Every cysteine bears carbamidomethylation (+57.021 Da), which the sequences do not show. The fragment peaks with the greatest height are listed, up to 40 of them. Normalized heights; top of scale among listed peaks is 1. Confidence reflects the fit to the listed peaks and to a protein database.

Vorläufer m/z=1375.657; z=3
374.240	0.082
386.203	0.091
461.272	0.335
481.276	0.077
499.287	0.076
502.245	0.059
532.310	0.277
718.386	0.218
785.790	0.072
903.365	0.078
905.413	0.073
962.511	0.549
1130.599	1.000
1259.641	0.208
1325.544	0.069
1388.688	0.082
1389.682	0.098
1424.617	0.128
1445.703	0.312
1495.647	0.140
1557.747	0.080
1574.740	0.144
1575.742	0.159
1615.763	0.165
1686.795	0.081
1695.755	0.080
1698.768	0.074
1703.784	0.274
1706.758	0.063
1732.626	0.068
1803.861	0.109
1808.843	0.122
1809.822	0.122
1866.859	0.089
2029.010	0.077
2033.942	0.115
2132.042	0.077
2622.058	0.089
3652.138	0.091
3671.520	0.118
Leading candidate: GQTGEEM[+15.9949]DAARYVASLLGGAVTEVEEGEEPAPFWASLGGK
Estimated probability: 0.90
PTMs: oxidation on M7
Molecular formula: C179H274N46O64S
Calculated mass: 4123.9321 Da
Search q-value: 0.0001
From protein: Scinderin like a (scinla, A0A671V506)
Position in protein: 552-591
Species: Sparus aurata
Order taken from the database: G1-Y12, S15-L16, G18-A20, V21-V24, P30-A31, P32-F33, L37-K40
Annotated peaks: y4 374.24; y5 461.27; y6 532.31; y7 718.39; y9 962.51; y11 1130.60; y12 1259.64; y13 1388.69; y14 1445.70; y15 1574.74; y16 1703.78; y20 2132.04; b12 1325.54; b13 1424.62; b14 1495.65; b16 1695.76; b17 1808.84; b21-CH4SO 2029.01; internal APFW 502.25; y13 M+1 1389.68; y15 M+1 1575.74

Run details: The sample was sourced from Sparus aurata. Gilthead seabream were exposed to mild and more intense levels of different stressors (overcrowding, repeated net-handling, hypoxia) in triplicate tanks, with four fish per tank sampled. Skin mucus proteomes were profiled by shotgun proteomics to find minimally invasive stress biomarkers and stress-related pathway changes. Recorded for this sample: material: skin mucus; treatment: hypoxia. Enzyme: trypsin. The experiment used Q Exactive as its mass spectrometer.